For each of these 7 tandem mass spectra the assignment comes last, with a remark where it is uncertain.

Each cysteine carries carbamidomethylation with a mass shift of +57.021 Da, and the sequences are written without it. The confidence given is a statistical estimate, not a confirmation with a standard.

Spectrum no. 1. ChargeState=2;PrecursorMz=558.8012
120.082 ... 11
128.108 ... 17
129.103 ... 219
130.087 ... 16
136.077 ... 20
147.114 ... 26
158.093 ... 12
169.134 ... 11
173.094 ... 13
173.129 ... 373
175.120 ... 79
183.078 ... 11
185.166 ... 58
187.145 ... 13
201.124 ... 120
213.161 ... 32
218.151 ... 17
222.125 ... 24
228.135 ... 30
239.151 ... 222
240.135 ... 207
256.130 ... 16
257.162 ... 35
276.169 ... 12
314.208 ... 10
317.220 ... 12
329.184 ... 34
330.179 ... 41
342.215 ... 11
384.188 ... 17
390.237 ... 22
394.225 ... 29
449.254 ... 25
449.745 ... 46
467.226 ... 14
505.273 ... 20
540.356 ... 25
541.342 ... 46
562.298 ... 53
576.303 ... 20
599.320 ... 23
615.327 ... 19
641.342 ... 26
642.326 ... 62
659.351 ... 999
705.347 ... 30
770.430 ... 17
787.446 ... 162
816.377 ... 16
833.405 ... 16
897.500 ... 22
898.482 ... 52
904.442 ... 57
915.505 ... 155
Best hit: VLAQEADGSVK
Match confidence: probable
Explained peaks: 129.103 (y1-H2O); 130.087 (y1-NH3); 147.114 (y1); 185.166 (a2); 213.161 (b2); 390.237 (y4); 576.303 (y6); 705.347 (y7); 816.377 (y8-NH3); 833.405 (y8); 904.442 (y9)

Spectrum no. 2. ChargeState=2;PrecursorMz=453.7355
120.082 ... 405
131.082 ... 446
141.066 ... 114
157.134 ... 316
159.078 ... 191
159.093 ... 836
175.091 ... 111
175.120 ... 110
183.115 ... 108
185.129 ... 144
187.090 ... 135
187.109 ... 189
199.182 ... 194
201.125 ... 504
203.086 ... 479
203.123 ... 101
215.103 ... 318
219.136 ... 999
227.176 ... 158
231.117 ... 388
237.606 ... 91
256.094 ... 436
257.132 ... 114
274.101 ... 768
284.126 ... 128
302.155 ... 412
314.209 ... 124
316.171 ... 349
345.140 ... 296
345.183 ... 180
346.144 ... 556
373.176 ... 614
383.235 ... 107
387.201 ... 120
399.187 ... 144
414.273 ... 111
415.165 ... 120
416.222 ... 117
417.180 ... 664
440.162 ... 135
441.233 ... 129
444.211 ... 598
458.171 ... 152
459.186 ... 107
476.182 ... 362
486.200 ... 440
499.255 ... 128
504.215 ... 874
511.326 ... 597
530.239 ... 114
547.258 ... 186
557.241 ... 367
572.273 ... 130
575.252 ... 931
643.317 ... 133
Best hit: ASDVMAILS
Match confidence: secure
Explained peaks: 131.082 (a2); 141.066 (b2-H2O); 159.078 (b2); 201.125 (y2-H2O); 219.136 (y2); 256.094 (b3-H2O); 274.101 (b3); 302.155 (int. VMA); 314.209 (y3-H2O); 316.171 (int. MAI); 346.144 (int. DVM); 373.176 (b4); 417.180 (int. DVMA); 486.200 (b5-H2O); 504.215 (b5); 547.258 (a6); 557.241 (b6-H2O); 575.252 (b6)

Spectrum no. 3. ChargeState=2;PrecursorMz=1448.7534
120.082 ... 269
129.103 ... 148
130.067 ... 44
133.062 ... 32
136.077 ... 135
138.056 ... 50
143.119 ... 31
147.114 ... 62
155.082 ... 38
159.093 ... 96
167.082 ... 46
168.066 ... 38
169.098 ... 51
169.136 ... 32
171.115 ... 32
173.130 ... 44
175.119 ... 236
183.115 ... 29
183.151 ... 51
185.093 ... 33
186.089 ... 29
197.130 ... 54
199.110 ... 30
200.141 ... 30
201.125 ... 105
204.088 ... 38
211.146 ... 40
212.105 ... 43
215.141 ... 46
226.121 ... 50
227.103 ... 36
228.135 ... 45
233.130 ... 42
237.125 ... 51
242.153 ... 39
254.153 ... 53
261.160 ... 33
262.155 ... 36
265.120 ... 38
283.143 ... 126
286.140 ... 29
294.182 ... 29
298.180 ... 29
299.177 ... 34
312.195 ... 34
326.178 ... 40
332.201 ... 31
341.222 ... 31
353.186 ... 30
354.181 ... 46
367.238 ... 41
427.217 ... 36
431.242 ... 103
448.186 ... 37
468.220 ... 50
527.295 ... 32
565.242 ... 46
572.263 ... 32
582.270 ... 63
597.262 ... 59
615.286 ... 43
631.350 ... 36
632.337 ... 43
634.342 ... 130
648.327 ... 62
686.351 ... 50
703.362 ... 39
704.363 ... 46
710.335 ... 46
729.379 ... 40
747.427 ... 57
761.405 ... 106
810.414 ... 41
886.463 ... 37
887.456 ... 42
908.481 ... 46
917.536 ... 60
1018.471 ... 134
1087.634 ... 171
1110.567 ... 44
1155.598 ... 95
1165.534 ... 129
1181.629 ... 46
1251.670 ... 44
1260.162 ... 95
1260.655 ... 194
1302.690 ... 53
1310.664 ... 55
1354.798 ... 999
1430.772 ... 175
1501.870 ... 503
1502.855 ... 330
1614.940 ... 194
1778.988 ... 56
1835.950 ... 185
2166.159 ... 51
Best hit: TYLPGQANNCYIFPGLGLGLIMSGAIR
Match confidence: probable
Explained peaks: 120.082 (F immonium); 136.077 (Y immonium); 175.119 (y1); 228.135 (int. GLG); 237.125 (a2); 242.153 (int. GAI); 265.120 (b2); 283.143 (int. PGQ); 341.222 (int. GLGL); 354.181 (int. PGQA); 582.270 (int. PGQANN); 634.342 (y6); 747.427 (y7); 917.536 (y9); 1087.634 (y11); 1110.567 (y21-NH3(2+)); 1251.670 (y24-NH3(2+)); 1260.162 (y24(2+)); 1260.655 (y24(2+) iso1); 1354.798 (y14); 1501.870 (y15); 1614.940 (y16); 2166.159 (y20)

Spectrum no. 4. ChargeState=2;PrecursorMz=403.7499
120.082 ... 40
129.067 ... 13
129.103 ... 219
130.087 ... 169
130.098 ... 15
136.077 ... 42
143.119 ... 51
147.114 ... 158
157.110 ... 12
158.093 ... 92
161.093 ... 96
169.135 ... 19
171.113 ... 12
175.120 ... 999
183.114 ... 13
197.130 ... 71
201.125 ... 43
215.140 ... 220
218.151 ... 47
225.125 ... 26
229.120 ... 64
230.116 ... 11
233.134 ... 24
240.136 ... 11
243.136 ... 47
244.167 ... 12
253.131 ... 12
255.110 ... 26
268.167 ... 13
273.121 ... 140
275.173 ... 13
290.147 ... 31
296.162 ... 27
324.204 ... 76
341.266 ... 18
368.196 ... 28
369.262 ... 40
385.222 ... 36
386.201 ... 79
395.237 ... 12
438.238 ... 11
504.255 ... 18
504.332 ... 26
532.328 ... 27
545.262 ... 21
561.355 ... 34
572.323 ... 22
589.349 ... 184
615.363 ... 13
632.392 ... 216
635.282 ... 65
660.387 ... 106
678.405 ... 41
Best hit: no confident match

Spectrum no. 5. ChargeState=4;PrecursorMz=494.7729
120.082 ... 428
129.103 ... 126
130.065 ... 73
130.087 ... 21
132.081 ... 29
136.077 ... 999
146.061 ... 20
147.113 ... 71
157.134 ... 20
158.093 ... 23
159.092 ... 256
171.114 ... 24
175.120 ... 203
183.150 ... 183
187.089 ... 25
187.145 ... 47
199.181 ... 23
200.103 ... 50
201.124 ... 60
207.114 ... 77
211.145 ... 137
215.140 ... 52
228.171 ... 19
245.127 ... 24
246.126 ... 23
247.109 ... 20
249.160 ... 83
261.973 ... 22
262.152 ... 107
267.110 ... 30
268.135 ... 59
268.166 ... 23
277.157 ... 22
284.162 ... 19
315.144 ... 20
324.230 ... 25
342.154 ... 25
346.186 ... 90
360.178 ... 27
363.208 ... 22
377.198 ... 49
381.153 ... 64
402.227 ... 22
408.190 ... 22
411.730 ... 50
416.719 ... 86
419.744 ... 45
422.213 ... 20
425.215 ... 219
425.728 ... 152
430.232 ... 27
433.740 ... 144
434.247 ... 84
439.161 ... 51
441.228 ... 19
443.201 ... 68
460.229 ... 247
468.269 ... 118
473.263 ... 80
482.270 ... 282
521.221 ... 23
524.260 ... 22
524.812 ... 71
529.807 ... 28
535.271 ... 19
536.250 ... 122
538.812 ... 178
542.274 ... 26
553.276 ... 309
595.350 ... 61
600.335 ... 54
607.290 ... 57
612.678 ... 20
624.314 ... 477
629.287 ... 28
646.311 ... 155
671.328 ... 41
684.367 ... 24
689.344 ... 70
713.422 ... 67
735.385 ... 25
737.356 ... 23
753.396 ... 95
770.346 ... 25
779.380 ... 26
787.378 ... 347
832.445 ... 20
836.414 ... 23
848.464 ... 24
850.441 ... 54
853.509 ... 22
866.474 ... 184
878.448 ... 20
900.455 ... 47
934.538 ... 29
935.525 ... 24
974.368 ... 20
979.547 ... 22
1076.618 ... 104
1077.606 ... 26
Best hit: GKEHSTILPLLYAQYSR
Match confidence: secure
Explained peaks: 136.077 (Y immonium); 158.093 (y1-NH3); 175.120 (y1); 183.150 (int. LP-CO); 187.145 (int. TI-CO); 200.103 (int. AQ); 211.145 (int. LP); 215.140 (int. TI); 245.127 (y2-NH3); 249.160 (int. LY-CO); 262.152 (y2); 267.110 (int. EH); 268.135 (y4-H2O(2+)); 277.157 (int. LY); 324.230 (int. ILP); 377.198 (b7(2+)); 408.190 (y3-NH3); 425.215 (y3); 433.740 (b8(2+)); 473.263 (b9-H2O(2+)); 482.270 (b9(2+)); 529.807 (b10-H2O(2+)); 535.271 (y4-H2O); 536.250 (y4-NH3); 538.812 (b10(2+)); 553.276 (y4); 595.350 (b11(2+)); 607.290 (y5-NH3); 624.314 (y5); 735.385 (b7-H2O); 753.396 (b7); 770.346 (y6-NH3); 787.378 (y6); 848.464 (b8-H2O); 866.474 (b8); 900.455 (y7); 1076.618 (b10)

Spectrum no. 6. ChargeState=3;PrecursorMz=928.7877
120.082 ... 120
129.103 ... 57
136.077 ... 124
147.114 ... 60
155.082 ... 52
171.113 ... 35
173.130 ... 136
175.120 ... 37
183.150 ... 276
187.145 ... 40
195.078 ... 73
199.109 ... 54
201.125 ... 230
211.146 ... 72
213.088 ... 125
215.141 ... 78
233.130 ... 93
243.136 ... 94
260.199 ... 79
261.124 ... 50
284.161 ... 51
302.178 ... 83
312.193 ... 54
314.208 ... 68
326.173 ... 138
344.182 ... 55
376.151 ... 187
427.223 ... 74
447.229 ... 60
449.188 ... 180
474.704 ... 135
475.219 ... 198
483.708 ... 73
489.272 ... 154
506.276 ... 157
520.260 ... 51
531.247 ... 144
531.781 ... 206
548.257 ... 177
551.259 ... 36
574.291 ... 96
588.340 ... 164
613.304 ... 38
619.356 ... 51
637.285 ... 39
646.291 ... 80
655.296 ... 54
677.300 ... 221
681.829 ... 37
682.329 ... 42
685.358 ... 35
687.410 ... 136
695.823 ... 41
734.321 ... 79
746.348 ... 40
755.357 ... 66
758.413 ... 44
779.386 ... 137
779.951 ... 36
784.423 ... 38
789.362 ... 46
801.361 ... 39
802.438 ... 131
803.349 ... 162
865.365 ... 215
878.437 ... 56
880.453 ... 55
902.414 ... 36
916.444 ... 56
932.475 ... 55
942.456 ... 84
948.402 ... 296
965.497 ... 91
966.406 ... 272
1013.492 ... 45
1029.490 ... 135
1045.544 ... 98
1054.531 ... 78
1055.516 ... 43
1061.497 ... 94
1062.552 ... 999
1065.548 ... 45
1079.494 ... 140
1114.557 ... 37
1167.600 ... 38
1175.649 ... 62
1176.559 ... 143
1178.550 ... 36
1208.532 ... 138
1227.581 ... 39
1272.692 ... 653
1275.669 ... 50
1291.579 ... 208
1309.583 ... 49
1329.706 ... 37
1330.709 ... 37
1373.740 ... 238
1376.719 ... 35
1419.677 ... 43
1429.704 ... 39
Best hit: GPMSLVSQTTSLYSGVFSYCLPSFR
Match confidence: probable
Explained peaks: 120.082 (F immonium); 136.077 (Y immonium); 155.082 (b2); 175.120 (y1); 506.276 (y4); 619.356 (y5); 779.386 (y6); 942.456 (y7); 1029.490 (y8); 1176.559 (y9); 1419.677 (y12)

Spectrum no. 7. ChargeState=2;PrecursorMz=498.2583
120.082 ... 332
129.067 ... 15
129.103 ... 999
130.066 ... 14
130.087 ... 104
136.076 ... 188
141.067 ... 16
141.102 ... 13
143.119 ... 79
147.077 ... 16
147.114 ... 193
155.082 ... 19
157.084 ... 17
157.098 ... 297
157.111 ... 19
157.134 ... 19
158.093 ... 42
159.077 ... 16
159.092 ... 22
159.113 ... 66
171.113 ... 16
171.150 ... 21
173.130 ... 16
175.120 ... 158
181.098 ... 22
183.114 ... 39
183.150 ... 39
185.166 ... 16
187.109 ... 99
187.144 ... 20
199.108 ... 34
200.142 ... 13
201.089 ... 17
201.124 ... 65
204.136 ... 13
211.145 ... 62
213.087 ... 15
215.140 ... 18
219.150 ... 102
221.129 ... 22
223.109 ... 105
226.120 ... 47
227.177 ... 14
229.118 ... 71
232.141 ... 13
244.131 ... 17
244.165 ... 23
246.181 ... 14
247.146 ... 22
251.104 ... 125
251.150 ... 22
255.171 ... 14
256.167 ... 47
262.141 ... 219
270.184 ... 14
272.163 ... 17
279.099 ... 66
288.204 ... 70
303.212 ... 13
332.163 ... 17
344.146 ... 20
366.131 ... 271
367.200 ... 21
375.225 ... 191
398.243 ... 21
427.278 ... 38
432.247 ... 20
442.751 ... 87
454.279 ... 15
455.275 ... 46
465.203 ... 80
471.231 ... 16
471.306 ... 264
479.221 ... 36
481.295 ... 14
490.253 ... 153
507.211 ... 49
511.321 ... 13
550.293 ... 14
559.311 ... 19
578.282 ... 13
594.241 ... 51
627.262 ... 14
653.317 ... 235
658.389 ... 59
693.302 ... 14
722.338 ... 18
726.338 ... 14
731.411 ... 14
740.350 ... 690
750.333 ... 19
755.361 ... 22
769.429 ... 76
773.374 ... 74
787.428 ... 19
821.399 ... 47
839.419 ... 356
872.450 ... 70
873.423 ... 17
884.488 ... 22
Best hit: GVVSYDLDK
Match confidence: secure
Explained peaks: 129.103 (a2); 130.087 (y1-NH3); 136.076 (Y immonium); 147.114 (y1); 157.098 (b2); 159.113 (int. VS-CO); 187.109 (int. VS); 201.124 (int. DL-CO); 223.109 (int. SY-CO); 229.118 (int. DL); 244.131 (y2-H2O); 251.104 (int. SY); 256.167 (b3); 262.141 (y2); 279.099 (int. YD); 344.146 (int. DLD); 366.131 (int. SYD); 375.225 (y3); 465.203 (int. VSYD); 490.253 (y4); 507.211 (int. YDLD); 653.317 (y5); 722.338 (y6-H2O); 740.350 (y6); 839.419 (y7)

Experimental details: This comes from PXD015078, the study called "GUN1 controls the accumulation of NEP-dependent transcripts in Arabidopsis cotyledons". The analysed material came from Arabidopsis thaliana. Protease used: trypsin. The mass spectrometer was Q Exactive.